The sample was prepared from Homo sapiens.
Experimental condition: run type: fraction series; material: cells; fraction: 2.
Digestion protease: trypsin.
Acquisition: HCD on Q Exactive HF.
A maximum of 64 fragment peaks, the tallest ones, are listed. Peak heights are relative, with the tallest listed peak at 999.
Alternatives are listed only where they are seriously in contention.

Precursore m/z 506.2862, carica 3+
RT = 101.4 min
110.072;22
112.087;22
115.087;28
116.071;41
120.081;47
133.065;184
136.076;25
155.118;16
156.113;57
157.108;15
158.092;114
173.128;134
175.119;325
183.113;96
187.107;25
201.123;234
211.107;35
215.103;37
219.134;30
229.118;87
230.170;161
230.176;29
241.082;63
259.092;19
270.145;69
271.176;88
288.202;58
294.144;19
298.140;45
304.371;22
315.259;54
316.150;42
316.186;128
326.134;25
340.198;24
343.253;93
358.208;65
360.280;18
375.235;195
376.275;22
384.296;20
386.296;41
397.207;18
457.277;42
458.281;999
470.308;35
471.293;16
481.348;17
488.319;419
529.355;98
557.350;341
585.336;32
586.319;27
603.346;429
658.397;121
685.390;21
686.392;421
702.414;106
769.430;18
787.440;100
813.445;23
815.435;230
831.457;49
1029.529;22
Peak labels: 112.087 immonium R-17, 157.108 y(1)-18, 158.092 y(1)-17, 173.128 internal-LS-28, 175.119 y(1), 183.113 internal-LS-18, 187.107 internal-DV-28, 201.123 internal-LS, 211.107 internal-VE-18, 215.103 internal-DV, 229.118 internal-VE, 230.170 tag ion, 241.082 internal-EE-18, 259.092 internal-EE, 271.176 y(2)-17, 288.202 y(2), 298.140 internal-DLS-18, 315.259 a(1), 316.150 internal-DLS, 343.253 b(1), 358.208 y(3)-17, 375.235 y(3), 458.281 b(2), 470.308 y(4)-18, 471.293 y(4)-17, 488.319 y(4), 529.355 a(3), 557.350 b(3), 585.336 y(5)-18, 586.319 y(5)-17, 603.346 y(5), 658.397 a(4), 685.390 y(6)-17, 686.392 b(4), 702.414 y(6), 787.440 a(5), 813.445 y(7)-18, 815.435 b(5), 831.457 y(7), 1029.529 b(7)
Candidate peptides:
#1 (+229.16)-LDVEEVDLSLR [very strong]
Monoisotopic mass: 1515.8347 Da
Mass error: +1.3 ppm
Matched intensity: 85%
Bonds covered: 10 of 10
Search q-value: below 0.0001
Protein match: Gem-associated protein 4 (GEMIN4, P57678)
Position in protein: 662-672
Organism: Homo sapiens
Measured neutral mass: 1515.837 Da